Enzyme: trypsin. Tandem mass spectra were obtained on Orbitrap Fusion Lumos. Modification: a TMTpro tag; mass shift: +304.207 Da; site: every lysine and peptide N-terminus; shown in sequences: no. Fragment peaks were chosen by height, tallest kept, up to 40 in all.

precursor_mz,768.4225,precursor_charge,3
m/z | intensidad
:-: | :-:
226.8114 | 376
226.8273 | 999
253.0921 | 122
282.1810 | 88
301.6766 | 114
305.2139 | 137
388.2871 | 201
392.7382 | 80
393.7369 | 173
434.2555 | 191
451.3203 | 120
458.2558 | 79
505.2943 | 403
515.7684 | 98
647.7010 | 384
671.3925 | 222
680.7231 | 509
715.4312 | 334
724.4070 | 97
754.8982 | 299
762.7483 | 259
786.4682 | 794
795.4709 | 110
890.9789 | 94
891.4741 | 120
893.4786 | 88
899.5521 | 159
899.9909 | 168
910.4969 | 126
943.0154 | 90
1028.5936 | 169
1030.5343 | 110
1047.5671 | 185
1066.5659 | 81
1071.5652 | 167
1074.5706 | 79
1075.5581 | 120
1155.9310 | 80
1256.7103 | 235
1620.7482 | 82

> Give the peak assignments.
795.47 = y4 | 910.50 = y5 +D | 1047.57 = y6 +H | 899.99 = y13++ | 434.26 = b1 +E | 505.29 = b2 +A | 715.43 = b4 +PL | 786.47 = b5 +A | 899.55 = b6 +I | 1028.59 = b7 +E | 1256.71 = b9 +LD | 754.90 = b11++ +HD | 893.48 = y5-NH3 | 1030.53 = y6-NH3 | 515.77 = y6-NH3++ | 890.98 = y13-H2O++ | 891.47 = y13-NH3++ | 762.75 = parent-NH3+++ | 253.09 = int. DH | 282.18 = int. APL | 305.21 = cleaved tag

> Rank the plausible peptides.
1. EAPLAIELDHDKVMN [99%]

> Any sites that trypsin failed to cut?
Yes: after K12 (1 in all).

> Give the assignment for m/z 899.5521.
m/z 899.5521, ion b6, the first 6 residues (EAPLAI), charge 1+.

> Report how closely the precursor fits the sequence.
Error in ppm: -1.4 (calculated m/z 768.4235).

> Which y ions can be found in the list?
y4, y5, y6 and y13.